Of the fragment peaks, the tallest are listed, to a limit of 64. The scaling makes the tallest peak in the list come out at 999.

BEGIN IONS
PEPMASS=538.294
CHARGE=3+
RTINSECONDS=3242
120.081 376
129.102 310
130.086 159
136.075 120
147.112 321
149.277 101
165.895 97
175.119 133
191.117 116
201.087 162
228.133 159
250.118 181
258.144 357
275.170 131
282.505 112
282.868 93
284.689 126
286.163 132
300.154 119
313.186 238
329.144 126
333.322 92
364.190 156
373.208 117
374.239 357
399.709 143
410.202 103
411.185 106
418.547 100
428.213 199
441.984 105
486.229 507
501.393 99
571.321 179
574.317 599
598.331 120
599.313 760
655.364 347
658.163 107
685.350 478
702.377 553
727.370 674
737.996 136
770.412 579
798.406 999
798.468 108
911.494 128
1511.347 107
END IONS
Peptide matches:
- EREAIQAIQAEVQK | 0.99
Bond coverage: 9 of 13; Neutral mass: 1611.860 Da; Residues the ladder does not order: E1-A4, A10-E11
Peak annotations:
- b7, 798.406
- b5, 599.313
- b6, 727.370
- y5, 574.317
- a7, 770.412
- y6, 702.377
- b4, 486.229
- y6-17, 685.350
- y3, 374.239
- y2-17, 258.144
- y1, 147.112
- y1-18, 129.102
- internal AIQ, 313.186
- internal QAEV, 428.213
- a5, 571.321
- internal EA, 201.087
- internal VQ, 228.133
- y1-17, 130.086
- b6^2, 364.190
- b7^2, 399.709
- y2, 275.170
- b8, 911.494
- internal QAE, 329.144
- internal AEV, 300.154

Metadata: The biological source of the sample is Sparus aurata. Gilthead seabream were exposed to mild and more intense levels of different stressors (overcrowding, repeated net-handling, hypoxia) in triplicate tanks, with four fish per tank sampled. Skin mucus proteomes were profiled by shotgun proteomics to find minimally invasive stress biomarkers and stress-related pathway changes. Sample details: material: skin mucus; treatment: hypoxia. The enzyme used for digestion was trypsin. Spectra were acquired on Q Exactive.